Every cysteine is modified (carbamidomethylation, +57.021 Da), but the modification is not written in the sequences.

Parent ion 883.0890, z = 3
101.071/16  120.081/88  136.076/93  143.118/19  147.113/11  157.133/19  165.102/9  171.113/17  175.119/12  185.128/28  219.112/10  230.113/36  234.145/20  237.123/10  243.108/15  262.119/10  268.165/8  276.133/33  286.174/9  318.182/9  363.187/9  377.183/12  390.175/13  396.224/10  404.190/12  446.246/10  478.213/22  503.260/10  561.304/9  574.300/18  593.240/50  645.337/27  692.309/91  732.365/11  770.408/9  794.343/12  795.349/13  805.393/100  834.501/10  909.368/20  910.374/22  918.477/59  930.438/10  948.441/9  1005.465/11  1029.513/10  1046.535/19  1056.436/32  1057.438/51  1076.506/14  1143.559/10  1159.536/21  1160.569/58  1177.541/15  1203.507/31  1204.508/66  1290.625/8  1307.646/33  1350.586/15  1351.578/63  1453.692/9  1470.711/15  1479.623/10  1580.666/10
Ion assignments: {"y1": 147.113, "y2": 234.145, "y3": 363.187, "y4": 478.213, "y5": 593.240, "y6": 692.309, "y7": 805.393, "y8": 918.477, "y9": 1046.535, "y10": 1160.569, "y11": 1307.646, "y12": 1470.711, "b2": 171.113, "b3": 318.182, "b5": 574.300, "b6": 645.337, "b7": 732.365, "b9": 948.441, "b10": 1005.465, "b11": 1076.506, "b12": 1177.541, "y9-17": 1029.513, "y10-17": 1143.559, "y11-17": 1290.625, "y12-17": 1453.692, "b9-18": 930.438, "b12-18": 1159.536, "a2": 143.118, "GAT internal": 230.113, "NQ internal": 243.108, "FN internal": 262.119, "FQ internal": 276.133, "FNQ internal": 390.175, "FQQ internal": 404.190, "VFQQ internal": 503.260, "immonium Q": 101.071, "immonium F": 120.081, "immonium Y": 136.076}
Proposed sequence: AVFQQASSEGATYFNQLIVDDESK
Estimated probability: 0.99
Modified residues: none
Formula: C116H175N29O42
Error: +0.1 ppm
Share of listed intensity explained: 67%
Bond coverage: 20 of 23
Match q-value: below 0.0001
Taxon: Rhizobium johnstonii
Residues the ladder does not order: A1-V2, S8-E9
Further peaks fit a co-eluting peptide: ALTQFFFDNDNFER, charge 2, m/z 882.40; its peaks: y1 175.119, b2 185.128, b3 286.174, b5 561.304, y6 794.343, y7 909.368, y8 1056.436, y9 1203.507

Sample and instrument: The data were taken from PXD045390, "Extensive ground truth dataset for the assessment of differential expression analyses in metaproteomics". Digested with trypsin. The instrument was Orbitrap Exploris 480, and the fragmentation method was HCD.